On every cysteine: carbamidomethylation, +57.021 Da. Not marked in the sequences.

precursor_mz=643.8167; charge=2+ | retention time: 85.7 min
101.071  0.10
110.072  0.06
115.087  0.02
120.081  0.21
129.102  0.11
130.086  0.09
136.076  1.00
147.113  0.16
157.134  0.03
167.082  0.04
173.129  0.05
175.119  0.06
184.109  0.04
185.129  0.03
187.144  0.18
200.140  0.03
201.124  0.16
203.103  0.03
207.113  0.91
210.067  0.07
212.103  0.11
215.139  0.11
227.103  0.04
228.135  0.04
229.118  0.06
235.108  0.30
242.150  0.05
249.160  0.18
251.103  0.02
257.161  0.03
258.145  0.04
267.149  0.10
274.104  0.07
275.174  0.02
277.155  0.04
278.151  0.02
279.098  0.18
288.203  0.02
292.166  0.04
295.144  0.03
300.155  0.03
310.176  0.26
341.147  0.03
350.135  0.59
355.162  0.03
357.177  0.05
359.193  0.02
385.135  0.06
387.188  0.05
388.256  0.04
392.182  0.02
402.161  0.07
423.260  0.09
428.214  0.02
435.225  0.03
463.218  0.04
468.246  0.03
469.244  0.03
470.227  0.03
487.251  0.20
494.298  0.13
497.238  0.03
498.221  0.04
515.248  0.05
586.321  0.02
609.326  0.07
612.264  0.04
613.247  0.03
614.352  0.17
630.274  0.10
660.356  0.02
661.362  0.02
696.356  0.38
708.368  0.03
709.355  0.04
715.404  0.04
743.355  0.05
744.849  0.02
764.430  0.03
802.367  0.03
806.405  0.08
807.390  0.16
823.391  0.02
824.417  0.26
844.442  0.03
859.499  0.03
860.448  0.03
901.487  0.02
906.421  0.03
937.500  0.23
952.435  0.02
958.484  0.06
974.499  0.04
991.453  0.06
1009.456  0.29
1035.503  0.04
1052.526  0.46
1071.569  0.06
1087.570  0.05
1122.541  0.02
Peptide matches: {"AYDLQSDALYK": "weak, 50%", "AYDLQSDAIYK": "weak, 50%"}
Neutral mass: 1285.619 Da
Matched peaks (top candidate):
m/z 147.113: y1
m/z 310.176: y2
m/z 423.260: y3
m/z 494.298: y4
m/z 609.326: y5
m/z 696.356: y6
m/z 824.417: y7
m/z 937.500: y8
m/z 1052.526: y9
m/z 235.108: b2
m/z 350.135: b3
m/z 463.218: b4
m/z 129.102: y1-H2O
m/z 130.086: y1-NH3
m/z 292.166: y2-H2O
m/z 806.405: y7-H2O
m/z 807.390: y7-NH3
m/z 1035.503: y9-NH3
m/z 207.113: a2
m/z 435.225: a4
m/z 157.134: int(AL-CO)
m/z 185.129: int(AL)
m/z 201.124: int(DL-CO)
m/z 229.118: int(DL)
m/z 242.150: int(LQ)
m/z 249.160: int(LY-CO)
m/z 251.103: int(YD-CO)
m/z 274.104: int(SDA)
m/z 277.155: int(LY)
m/z 279.098: int(YD)
m/z 300.155: int(DAL)
m/z 357.177: int(DLQ)
m/z 387.188: int(SDAL)
m/z 392.182: int(YDL)
m/z 402.161: int(QSDA)
m/z 101.071: imm. Q
m/z 136.076: imm. Y

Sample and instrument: The sample originates from Homo sapiens. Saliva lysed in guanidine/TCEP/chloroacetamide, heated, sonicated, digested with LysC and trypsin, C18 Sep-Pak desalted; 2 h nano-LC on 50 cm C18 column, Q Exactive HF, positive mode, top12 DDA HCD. Recorded for this sample: material: stimulated saliva; extract: LysC and trypsin digest; method: nano-LC C18 reversed phase, Q Exactive HF, top12 DDA HCD. Proteolysis: trypsin. Fragmentation was carried out by HCD.